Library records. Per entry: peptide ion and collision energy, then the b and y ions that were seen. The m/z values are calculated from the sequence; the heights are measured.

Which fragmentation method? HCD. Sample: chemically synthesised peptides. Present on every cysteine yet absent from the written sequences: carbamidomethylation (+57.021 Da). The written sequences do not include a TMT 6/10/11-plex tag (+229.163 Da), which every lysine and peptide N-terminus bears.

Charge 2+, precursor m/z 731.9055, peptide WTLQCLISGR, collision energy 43
1) 175.119  100% (y1)
2) 416.250  91% (b1)
3) 517.297  91% (b2)
4) 758.440  83% (b4)
5) 630.381  76% (b3)
6) 918.471  55% (b5)
7) 319.172  50% (y3)
8) 1047.562  44% (y9)
9) 232.140  31% (y2)
10) 432.257  29% (y4)
11) 545.341  26% (y5)
12) 705.371  26% (y6)
13) 946.514  26% (y8)
14) 833.430  18% (y7)
15) 1031.555  18% (b6)
16) 1144.639  5% (b7)

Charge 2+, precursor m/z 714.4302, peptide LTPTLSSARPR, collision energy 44
1) 343.254  100% (b1)
2) 444.302  52% (b2)
3) 272.172  47% (y2)
4) 175.119  18% (y1)
5) 642.402  17% (b4)
6) 984.559  13% (y9)
7) 578.848  12% (b9++)
8) 1085.606  10% (y10)
9) 627.374  8% (b10++)
10) 755.486  8% (b5)
11) 428.273  7% (y3)
12) 842.518  7% (b6)
13) 786.458  5% (y7)
14) 499.310  4% (y4)
15) 673.374  4% (y6)
16) 887.506  4% (y8)

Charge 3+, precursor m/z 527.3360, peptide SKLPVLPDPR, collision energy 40
1) 272.172  100% (y2)
2) 492.336  35% (b5++)
3) 175.119  34% (y1)
4) 394.276  26% (b3++)
5) 548.878  14% (b6++)
6) 654.918  11% (b8++)
7) 337.734  9% (b2++)
8) 442.802  6% (b4++)
9) 674.460  4% (b2)
10) 787.544  4% (b3)
11) 793.457  4% (y7)
12) 983.665  3% (b5)
13) 317.202  2% (b1)
14) 484.251  2% (y4)
15) 597.336  1% (y5)
16) 1096.749  1% (b6)

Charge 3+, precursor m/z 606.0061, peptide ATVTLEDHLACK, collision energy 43
1) 607.344  100% (y3)
2) 602.371  67% (b4)
3) 959.525  65% (b7)
4) 536.306  53% (y2)
5) 501.323  49% (b3)
6) 376.276  47% (y1)
7) 402.255  42% (b2)
8) 720.428  36% (y4)
9) 301.207  25% (b1)
10) 715.455  25% (b5)
11) 844.498  19% (b6)
12) 548.795  12% (b8++)
13) 857.486  4% (y5)
14) 304.175  3% (y3++)
15) 429.247  2% (y5++)
16) 268.657  1% (y2++)
17) 972.513  1% (y6)

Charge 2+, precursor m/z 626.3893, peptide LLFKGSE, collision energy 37
1) 343.254  100% (b1)
2) 909.524  65% (y6)
3) 456.338  60% (b2)
4) 796.440  42% (y5)
5) 649.372  40% (y4)
6) 603.407  37% (b3)
7) 480.836  22% (b4++)
8) 552.863  17% (b6++)
9) 509.347  16% (b5++)

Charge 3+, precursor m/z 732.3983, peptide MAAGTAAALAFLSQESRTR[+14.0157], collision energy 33
1) 732.402  100% (y13++)
2) 874.465  4% (b8)
3) 189.135  3% (y1)
4) 361.211  3% (b1)
5) 917.992  3% (y18++)
6) 267.161  2% (y4++)
7) 432.248  2% (b2)
8) 803.428  2% (b7)
9) 290.182  1% (y2)
10) 503.285  1% (b3)
11) 661.354  1% (b5)
12) 877.449  1% (y7)
13) 882.474  1% (y17++)

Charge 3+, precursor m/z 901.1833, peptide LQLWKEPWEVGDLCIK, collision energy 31
1) 628.892  100% (b6++)
2) 834.979  91% (b9++)
3) 970.538  80% (b12++)
4) 934.523  62% (y6)
5) 884.514  56% (b10++)
6) 762.474  51% (y4)
7) 770.476  40% (b4)
8) 1445.766  40% (y10)
9) 376.276  39% (y1)
10) 1033.591  38% (y7)
11) 343.254  24% (b1)
12) 649.390  24% (y3)
13) 1059.577  23% (y13++)
14) 1162.634  23% (y8)
15) 564.371  22% (b5++)
16) 1180.148  22% (y15++)
17) 1163.637  21% (b15++)
18) 1027.080  20% (b13++)
19) 1256.777  20% (b6)
20) 471.313  19% (b2)
21) 1107.095  19% (b14++)
22) 1116.119  19% (y14++)
23) 966.537  18% (y12++)
24) 489.360  17% (y2)
25) 584.397  17% (b3)
26) 877.501  16% (y5)
27) 677.418  14% (b7++)
28) 723.387  14% (y10++)
29) 913.024  11% (b11++)
30) 1127.734  6% (b5)
31) 1574.809  6% (y11)
32) 1348.713  5% (y9)
33) 1668.951  3% (b9)

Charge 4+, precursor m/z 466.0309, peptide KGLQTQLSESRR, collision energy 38
1) 443.300  100% (b4++)
2) 209.630  78% (y3++)
3) 379.270  75% (b3++)
4) 557.853  73% (b6++)
5) 175.119  67% (y1)
6) 493.824  62% (b5++)
7) 563.002  32% (b11+++)
8) 634.327  22% (y5)
9) 322.728  20% (b2++)
10) 614.395  12% (b7++)
11) 317.667  11% (y5++)
12) 418.252  11% (y3)
13) 294.218  10% (b1++)
14) 637.844  10% (y11++)
15) 747.411  10% (y6)
16) 488.762  9% (y8++)
17) 547.295  9% (y4)
18) 374.209  8% (y6++)
19) 552.791  8% (y9++)
20) 657.911  7% (b8++)
21) 722.432  7% (b9++)
22) 765.948  7% (b10++)
23) 274.151  4% (y4++)
24) 438.238  4% (y7++)
25) 166.114  2% (y2++)
26) 331.220  2% (y2)
27) 757.534  2% (b3)
28) 875.469  2% (y7)
29) 976.517  2% (y8)
30) 885.592  1% (b4)

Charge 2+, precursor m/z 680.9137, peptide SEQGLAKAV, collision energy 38
1) 586.856  100% (b7++)
2) 622.374  60% (b8++)
3) 446.245  51% (b2)
4) 744.409  50% (b5)
5) 617.418  46% (y4)
6) 815.446  41% (b6)
7) 787.524  38% (y6)
8) 574.303  37% (b3)
9) 546.381  35% (y3)
10) 317.202  33% (b1)
11) 915.582  27% (y7)
12) 1044.625  16% (y8)
13) 730.502  13% (y5)

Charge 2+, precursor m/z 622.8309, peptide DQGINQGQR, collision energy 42
1) 175.119  100% (y1)
2) 530.277  96% (b3)
3) 345.197  92% (b1)
4) 900.465  84% (y8)
5) 757.404  62% (b5)
6) 643.361  57% (b4)
7) 473.256  27% (b2)
8) 885.463  24% (b6)
9) 602.300  21% (y5)
10) 772.406  19% (y7)
11) 360.199  16% (y3)
12) 942.484  14% (b7)
13) 488.258  13% (y4)

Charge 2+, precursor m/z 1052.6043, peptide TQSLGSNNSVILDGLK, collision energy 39
1) 546.381  100% (y3)
2) 376.276  54% (y1)
3) 459.276  29% (b2)
4) 546.308  24% (b3)
5) 331.218  23% (b1)
6) 774.492  22% (y5)
7) 661.408  20% (y4)
8) 659.393  19% (b4)
9) 887.576  18% (y6)
10) 1118.564  18% (b9)
11) 1217.632  17% (b10)
12) 716.414  14% (b5)
13) 803.446  11% (b6)
14) 917.489  11% (b7)
15) 1031.532  11% (b8)
16) 1558.827  10% (b13)
17) 1330.716  9% (b11)
18) 489.360  7% (y2)
19) 1445.816  7% (y12)
20) 1073.677  5% (y8)
21) 986.645  4% (y7)
22) 1187.720  4% (y9)
23) 1443.800  4% (b12)
24) 1388.795  3% (y11)

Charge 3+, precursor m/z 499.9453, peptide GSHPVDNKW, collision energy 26
1) 511.283  100% (b3)
2) 791.425  70% (y4)
3) 676.398  19% (y3)
4) 354.206  18% (b5++)
5) 411.719  18% (b6++)
6) 890.493  11% (y5)
7) 562.355  9% (y2)
8) 256.145  8% (b3++)
9) 468.740  7% (b7++)
10) 987.546  6% (y6)
11) 304.671  5% (b4++)
12) 374.224  5% (b2)
13) 205.097  1% (y1)
14) 647.369  1% (b8++)

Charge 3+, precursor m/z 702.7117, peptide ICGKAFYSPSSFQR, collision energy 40
1) 175.119  100% (y1)
2) 568.339  64% (b6++)
3) 649.870  53% (b7++)
4) 343.254  48% (b1)
5) 721.363  48% (y6)
6) 494.804  42% (b5++)
7) 808.395  39% (y7)
8) 971.458  34% (y8)
9) 1189.564  33% (y10)
10) 1118.526  29% (y9)
11) 459.286  26% (b4++)
12) 882.440  24% (y13++)
13) 503.285  21% (b2)
14) 966.508  21% (b13++)
15) 785.429  17% (b10++)
16) 303.178  12% (y2)
17) 802.425  12% (y12++)
18) 828.945  12% (b11++)
19) 537.278  11% (y4)
20) 560.306  11% (b3)
21) 450.246  9% (y3)
22) 624.310  7% (y5)
23) 917.564  7% (b4)
24) 1135.670  5% (b6)
25) 741.913  4% (b9++)

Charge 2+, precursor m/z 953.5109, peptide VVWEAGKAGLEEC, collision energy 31
1) 329.239  100% (b1)
2) 864.490  98% (b12++)
3) 428.307  93% (b2)
4) 743.429  70% (b4)
5) 799.969  68% (b11++)
6) 650.395  39% (b8++)
7) 179.048  36% (y1)
8) 735.448  33% (b10++)
9) 614.876  32% (b7++)
10) 614.386  30% (b3)
11) 1163.593  26% (y9)
12) 814.466  23% (b5)
13) 1092.556  20% (y8)
14) 678.906  18% (b9++)
15) 1292.635  13% (y10)
16) 1478.715  13% (y11)